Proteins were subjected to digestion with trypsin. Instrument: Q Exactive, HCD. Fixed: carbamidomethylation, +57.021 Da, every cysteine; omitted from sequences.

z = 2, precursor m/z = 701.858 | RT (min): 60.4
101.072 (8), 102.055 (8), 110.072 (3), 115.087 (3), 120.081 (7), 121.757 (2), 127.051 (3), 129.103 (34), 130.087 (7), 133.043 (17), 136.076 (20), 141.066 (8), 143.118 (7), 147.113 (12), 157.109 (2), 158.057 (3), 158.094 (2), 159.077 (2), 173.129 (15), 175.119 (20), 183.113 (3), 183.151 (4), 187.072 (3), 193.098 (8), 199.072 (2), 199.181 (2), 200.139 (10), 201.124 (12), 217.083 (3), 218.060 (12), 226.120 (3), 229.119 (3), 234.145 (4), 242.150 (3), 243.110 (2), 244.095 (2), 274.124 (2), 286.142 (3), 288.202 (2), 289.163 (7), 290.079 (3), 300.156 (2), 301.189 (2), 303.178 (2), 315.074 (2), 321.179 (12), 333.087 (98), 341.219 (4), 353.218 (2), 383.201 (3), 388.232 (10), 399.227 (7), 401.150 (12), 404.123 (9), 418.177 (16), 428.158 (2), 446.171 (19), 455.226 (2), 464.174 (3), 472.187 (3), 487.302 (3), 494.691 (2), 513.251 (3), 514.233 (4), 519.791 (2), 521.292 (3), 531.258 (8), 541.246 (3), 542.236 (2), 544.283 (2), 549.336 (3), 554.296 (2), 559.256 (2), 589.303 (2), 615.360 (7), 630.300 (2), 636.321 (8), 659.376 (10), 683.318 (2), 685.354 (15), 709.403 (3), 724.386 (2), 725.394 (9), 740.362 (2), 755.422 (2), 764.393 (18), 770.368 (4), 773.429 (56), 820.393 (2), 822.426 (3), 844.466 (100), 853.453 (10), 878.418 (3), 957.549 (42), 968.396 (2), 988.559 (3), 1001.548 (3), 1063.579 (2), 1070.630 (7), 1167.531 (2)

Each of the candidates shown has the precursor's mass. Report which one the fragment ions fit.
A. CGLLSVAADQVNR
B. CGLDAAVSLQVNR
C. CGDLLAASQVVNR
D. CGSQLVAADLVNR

C, namely CGDLLAASQVVNR.

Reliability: 99%
Fragment matches:
101.072,imm Q
133.043,a1
141.066,AS-H2O internal
157.109,y1-H2O
158.094,y1-NH3
159.077,AS internal
175.119,y1
201.124,DL-CO internal
218.060,b2
229.119,DL internal
286.142,GDL internal
289.163,y2
315.074,b3-H2O
333.087,b3
388.232,y3
399.227,GDLL internal
418.177,a4
428.158,b4-H2O
446.171,b4
487.302,y4
531.258,a5
541.246,b5-H2O
559.256,b5
615.360,y5
683.318,b7-H2O
755.422,y7-H2O
773.429,y7
844.466,y8
957.549,y9
1070.630,y10